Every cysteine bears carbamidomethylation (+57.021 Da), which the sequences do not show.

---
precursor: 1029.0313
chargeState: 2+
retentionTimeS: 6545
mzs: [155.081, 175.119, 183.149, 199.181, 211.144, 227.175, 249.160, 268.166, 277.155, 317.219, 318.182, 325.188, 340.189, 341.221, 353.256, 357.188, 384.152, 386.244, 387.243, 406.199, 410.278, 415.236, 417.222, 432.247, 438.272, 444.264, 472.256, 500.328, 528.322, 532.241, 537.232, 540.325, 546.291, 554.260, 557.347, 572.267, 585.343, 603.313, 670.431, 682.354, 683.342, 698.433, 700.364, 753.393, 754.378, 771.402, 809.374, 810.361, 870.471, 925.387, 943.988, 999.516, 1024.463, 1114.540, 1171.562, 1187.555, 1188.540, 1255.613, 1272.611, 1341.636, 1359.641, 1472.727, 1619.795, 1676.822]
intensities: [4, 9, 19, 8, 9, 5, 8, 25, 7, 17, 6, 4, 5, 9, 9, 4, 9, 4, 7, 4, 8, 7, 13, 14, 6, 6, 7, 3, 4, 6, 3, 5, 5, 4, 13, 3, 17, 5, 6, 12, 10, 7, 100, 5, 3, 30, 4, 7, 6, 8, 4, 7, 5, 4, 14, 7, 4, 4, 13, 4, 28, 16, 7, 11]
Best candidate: LGPLGFLSTGDEVAPGNN(+0.98)GLK - 99%
Modifications: deamidation on N18
Theoretical neutral mass: 2056.0477 Da
Explained intensity: 69%
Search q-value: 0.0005
Organism: Bombyx mori
Neutral mass: 2056.048 Da
Order not fixed by the main ion series: L1-G2, G19-K21
Peaks accounted for: {"155.081": "GP internal", "183.149": "PL-CO internal", "211.144": "PL internal", "268.166": "b3", "317.219": "y3", "318.182": "LGF internal", "325.188": "GPLG internal", "384.152": "PGNN(+0.98) internal", "410.278": "a5", "415.236": "PLGF internal", "432.247": "y4", "438.272": "b5", "528.322": "PLGFL internal", "546.291": "y5", "554.260": "PGNN(+0.98)GL internal", "557.347": "a6", "585.343": "b6", "603.313": "y6", "683.342": "y7-NH3", "700.364": "y7", "754.378": "y8-NH3", "771.402": "y8", "870.471": "y9", "943.988": "y19^2", "999.516": "y10", "1114.540": "y11", "1171.562": "y12", "1272.611": "y13", "1341.636": "y14-H2O", "1359.641": "y14", "1472.727": "y15", "1619.795": "y16", "1676.822": "y17"}

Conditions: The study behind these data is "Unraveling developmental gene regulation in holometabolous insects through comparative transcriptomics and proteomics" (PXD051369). Source species: Bombyx mori. Sample conditions: material: whole animal; time: egg, freshly laid (white); stage: egg. Digestion was done with trypsin. Fragmentation: HCD; instrument: Orbitrap Exploris 480.